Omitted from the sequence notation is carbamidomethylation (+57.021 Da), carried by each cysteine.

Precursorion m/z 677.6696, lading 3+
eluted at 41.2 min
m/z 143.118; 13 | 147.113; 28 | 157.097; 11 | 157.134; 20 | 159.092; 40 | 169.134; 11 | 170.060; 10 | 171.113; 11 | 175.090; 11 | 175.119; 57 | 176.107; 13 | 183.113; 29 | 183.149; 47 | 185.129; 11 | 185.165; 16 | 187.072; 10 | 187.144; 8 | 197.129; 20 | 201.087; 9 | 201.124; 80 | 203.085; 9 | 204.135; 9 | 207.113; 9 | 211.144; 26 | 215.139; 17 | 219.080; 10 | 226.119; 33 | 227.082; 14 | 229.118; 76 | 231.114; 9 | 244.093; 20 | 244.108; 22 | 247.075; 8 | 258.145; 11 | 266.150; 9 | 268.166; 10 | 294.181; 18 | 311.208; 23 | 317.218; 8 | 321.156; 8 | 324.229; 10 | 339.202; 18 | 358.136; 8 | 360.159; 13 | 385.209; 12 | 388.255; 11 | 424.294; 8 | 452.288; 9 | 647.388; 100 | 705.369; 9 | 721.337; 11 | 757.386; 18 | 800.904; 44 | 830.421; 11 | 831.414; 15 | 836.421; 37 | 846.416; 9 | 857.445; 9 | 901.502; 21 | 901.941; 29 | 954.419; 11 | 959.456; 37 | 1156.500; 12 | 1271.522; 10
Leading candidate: IDMASSFMVMRDPVLYR [probable]
Modified residues: none
Formula: C89H143N23O25S3
Monoisotopic mass: 2029.9788 Da
Precursor error: +4.0 ppm
Backbone bonds with an ion: 7 of 16
Organism: Vibrio anguillarum
Order not fixed by the main ion series: S6-D12, P13-Y16
Assignments: y1 at 175.119, y5 at 647.388, y12^2 at 757.386, y13^2 at 800.904, y14^2 at 836.421, y15^2 at 901.941, y16^2 at 959.456, b2 at 229.118, b3 at 360.159, y2-17 at 321.156, a2 at 201.124, int PV-28 at 169.134, int MA-28 at 175.090, int PV at 197.129, int MA at 203.085, int DM-28 at 219.080, int DM at 247.075

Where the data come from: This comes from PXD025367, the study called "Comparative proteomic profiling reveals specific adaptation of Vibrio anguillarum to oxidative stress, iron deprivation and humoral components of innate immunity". The sample under study is from Vibrio anguillarum. The protease used was trypsin. Fragmentation was carried out by HCD, with Q Exactive as the instrument.